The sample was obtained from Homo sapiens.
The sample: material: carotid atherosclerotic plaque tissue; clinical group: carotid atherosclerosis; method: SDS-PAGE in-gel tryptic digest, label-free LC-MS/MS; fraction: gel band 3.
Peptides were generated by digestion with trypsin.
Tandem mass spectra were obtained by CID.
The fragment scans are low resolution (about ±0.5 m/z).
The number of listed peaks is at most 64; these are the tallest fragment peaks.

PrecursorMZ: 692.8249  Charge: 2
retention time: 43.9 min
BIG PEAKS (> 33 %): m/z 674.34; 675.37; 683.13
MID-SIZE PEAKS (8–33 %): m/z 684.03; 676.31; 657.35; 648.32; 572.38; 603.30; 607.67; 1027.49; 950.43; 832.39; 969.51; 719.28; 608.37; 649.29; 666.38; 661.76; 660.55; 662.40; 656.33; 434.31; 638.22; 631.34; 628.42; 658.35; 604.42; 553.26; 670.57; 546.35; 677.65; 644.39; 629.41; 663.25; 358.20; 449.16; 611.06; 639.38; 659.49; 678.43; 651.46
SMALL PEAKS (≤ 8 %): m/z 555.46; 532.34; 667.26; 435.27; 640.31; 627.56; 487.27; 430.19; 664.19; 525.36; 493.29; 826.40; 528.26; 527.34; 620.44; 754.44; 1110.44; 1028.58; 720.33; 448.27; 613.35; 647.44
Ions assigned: 648.32 b6-H2O | 572.38 y9^2 | 1027.49 b9 | 832.39 y7 | 969.51 y8 | 719.28 y6 | 666.38 b6 | 553.26 b5 | 358.20 y3 | 667.26 b6 13C | 525.36 a5 | 826.40 b7 | 1028.58 b9 13C | 720.33 y6 13C
Peptide: GIAC(pam)HIC(cam)SNPNK
Conf.: probable, 90%
Mods: propionamide on C4 and carbamidomethylation on C7 | Formula: C56H93N19O18S2 | Precursor error: -2.5 ppm | Explained intensity: 19% | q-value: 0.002 | From protein: Stabilin-1 (STAB1, Q9NY15) | Order not fixed by the main ion series: G1-A3, S8-N9, P10-K12